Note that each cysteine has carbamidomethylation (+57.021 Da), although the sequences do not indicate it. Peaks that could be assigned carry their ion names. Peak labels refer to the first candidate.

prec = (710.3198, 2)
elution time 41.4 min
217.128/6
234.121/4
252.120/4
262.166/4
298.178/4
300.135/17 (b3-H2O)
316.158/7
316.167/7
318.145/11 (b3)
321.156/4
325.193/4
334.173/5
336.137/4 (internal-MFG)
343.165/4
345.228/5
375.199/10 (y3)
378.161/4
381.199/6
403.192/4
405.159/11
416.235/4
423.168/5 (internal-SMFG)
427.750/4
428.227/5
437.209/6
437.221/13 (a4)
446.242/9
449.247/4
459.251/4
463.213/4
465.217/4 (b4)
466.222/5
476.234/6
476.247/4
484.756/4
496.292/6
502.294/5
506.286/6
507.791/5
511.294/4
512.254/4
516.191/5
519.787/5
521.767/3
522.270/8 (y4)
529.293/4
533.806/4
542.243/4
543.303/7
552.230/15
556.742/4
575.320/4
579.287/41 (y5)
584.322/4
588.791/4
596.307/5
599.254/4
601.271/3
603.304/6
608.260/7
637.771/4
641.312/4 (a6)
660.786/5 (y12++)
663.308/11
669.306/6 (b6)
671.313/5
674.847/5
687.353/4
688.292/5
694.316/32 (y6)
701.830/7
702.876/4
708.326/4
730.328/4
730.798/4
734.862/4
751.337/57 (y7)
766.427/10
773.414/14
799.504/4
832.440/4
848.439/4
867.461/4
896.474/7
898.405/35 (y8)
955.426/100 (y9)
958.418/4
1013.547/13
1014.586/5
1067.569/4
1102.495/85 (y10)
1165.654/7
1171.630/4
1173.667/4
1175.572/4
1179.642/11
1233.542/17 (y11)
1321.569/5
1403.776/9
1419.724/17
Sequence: VSMFGFGDGFAER
Estimated confidence: confident
Formula: C64H90N16O19S | Monoisotopic mass: 1418.6289 Da | Share of listed intensity explained: 50% | Cleavages seen: 10 of 12 | Protein: site-specific DNA-methyltransferase (adenine-specific) (CCNA_00869, A0A0H3C6H9) | Location: 623-635 | Species: Caulobacter vibrioides | Neutral mass: 1418.625 Da | Residues the ladder does not order: A11-R13

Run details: In terms of species, the sample is from Caulobacter vibrioides NA1000. The sample: strain: NA1000; material: whole cells. The sample was digested using trypsin. These spectra were measured on timsTOF Pro.